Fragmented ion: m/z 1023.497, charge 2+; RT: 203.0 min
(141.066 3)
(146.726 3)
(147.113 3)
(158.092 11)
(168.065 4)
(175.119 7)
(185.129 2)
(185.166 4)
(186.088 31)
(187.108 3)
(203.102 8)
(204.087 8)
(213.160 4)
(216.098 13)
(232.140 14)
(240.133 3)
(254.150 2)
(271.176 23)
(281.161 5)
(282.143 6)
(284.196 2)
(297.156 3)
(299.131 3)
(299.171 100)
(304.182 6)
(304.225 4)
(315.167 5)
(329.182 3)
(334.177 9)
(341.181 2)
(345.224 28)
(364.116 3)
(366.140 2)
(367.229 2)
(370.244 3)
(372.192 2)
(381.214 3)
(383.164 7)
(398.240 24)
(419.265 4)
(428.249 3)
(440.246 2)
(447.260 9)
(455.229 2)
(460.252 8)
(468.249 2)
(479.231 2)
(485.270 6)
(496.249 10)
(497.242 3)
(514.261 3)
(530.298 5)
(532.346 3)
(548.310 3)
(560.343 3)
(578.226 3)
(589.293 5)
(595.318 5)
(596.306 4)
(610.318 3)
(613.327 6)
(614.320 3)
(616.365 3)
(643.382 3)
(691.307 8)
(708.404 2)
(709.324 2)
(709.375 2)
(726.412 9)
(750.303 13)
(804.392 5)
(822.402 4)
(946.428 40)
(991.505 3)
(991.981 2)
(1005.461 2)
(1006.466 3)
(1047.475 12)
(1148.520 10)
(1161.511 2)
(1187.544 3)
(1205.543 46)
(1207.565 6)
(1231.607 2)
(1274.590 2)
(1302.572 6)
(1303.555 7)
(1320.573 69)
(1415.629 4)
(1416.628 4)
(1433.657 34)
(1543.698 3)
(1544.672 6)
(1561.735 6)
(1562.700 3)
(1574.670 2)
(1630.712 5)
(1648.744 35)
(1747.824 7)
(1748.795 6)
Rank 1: NALVSQLDGTTPVC[Carboxymethyl]EDIGR, 99%
PTMs: carboxymethylation on C14
Theoretical neutral mass: 2044.9735 Da
Explained intensity: 77%
Bonds covered: 16 of 18
Species: Callithrix jacchus
Order taken from the database: N1-A2, P12-V13
Peaks accounted for: 158.092 a2, 175.119 y1, 185.129 int. AL, 185.166 int. LV-28, 186.088 b2, 187.108 int. VS, 203.102 int. TT, 213.160 int. LV, 216.098 int. SQ, 232.140 y2, 271.176 a3, 281.161 b3-18, 282.143 b3-17, 284.196 int. ALV, 297.156 int. VSQ-18, 299.171 b3, 315.167 int. VSQ, 329.182 int. SQL, 345.224 y3, 370.244 a4, 381.214 b4-17, 398.240 b4, 428.249 int. LVSQ, 460.252 y4, 468.249 b5-17, 485.270 b5, 589.293 y5, 595.318 b6-18, 596.306 b6-17, 613.327 b6, 708.404 b7-18, 726.412 b7, 750.303 y6, 946.428 y8, 1047.475 y9, 1148.520 y10, 1187.544 y11-18, 1205.543 y11, 1302.572 y12-18, 1303.555 y12-17, 1320.573 y12, 1415.629 y13-18, 1416.628 y13-17, 1433.657 y13, 1543.698 y14-18, 1544.672 y14-17, 1648.744 y15, 1747.824 y16

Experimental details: The study's record names Callithrix jacchus and Mus musculus. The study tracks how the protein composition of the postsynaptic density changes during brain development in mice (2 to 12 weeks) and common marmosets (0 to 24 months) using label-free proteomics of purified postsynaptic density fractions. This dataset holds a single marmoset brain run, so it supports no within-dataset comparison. Conditions of this sample: health: normal; time: adult; extract: postsynaptic density fraction. The protein sample was treated with trypsin for digestion. The measurements used Q Exactive HF-X as the mass spectrometer and HCD for fragmentation.